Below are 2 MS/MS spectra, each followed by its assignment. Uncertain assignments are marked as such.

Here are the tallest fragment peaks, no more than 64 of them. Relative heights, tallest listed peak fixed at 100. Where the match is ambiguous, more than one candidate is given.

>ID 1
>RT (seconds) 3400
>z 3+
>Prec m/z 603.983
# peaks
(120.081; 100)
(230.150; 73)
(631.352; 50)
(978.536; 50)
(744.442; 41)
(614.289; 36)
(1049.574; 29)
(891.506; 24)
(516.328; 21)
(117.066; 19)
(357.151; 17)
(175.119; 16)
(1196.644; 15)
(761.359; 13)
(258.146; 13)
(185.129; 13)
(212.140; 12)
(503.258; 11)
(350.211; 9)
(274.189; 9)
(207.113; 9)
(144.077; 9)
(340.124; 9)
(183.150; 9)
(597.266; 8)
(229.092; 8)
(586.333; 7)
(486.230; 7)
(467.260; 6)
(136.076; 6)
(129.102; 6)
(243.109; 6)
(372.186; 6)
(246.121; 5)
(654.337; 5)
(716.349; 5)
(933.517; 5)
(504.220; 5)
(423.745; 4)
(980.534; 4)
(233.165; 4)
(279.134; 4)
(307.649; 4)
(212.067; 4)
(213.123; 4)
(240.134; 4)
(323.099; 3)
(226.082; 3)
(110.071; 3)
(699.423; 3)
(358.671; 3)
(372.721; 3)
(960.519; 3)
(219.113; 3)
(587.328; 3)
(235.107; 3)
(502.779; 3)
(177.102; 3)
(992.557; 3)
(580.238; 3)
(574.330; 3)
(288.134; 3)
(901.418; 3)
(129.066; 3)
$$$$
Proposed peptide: SMPVAQFSAFLAQAVSR, probability 85%
Modified residues: none | Calculated monoisotopic mass: 1808.9243 Da
Assigned peaks: 175.12 y1 | 631.35 y6 | 744.44 y7 | 372.72 y7^2+ | 891.51 y8 | 1049.57 y10 | 1196.64 y11 | 486.23 b5 | 614.29 b6 | 761.36 b7 | 654.34 y12-NH3^2+ | 597.27 b6-NH3 | 901.42 b9-H2O | 288.13 a3 | 185.13 int. LA | 207.11 int. FS-CO | 219.11 int. AF | 235.11 int. FS | 240.13 int. AVS-H2O | 258.15 int. AVS | 120.08 F immonium

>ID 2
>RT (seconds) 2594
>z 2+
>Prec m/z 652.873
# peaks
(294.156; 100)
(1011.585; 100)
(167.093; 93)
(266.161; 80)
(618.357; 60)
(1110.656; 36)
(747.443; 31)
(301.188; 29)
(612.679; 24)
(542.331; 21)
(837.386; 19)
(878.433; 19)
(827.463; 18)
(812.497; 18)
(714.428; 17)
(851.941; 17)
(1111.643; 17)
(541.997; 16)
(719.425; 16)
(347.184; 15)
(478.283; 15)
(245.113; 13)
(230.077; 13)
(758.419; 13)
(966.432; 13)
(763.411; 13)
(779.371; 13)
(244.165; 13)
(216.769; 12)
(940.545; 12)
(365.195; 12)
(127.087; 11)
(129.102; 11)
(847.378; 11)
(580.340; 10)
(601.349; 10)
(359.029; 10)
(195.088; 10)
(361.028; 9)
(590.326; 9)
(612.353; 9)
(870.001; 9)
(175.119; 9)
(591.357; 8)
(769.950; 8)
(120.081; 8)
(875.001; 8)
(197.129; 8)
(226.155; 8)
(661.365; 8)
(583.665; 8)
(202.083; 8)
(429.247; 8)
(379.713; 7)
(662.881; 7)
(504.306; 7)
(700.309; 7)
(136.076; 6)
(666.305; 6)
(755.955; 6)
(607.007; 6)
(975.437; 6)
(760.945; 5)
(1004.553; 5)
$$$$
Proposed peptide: H[+57.0215]VALYLYQIK, probability 25%; [+57.0215]-HVALYLYQIK, probability 5%
Positional isomers that this scan does not fully resolve.
Assigned peaks for the leading candidate: 827.46 y6 | 940.55 y7 | 1011.59 y8 | 1110.66 y9 | 294.16 b2 | 365.20 b3 | 478.28 b4 | 129.10 y1-H2O | 347.18 b3-H2O | 167.09 a1 | 266.16 a2 | 136.08 Y immonium

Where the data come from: Peptides were generated by digestion with trypsin. Acquisition details: instrument Q Exactive, fragmentation HCD.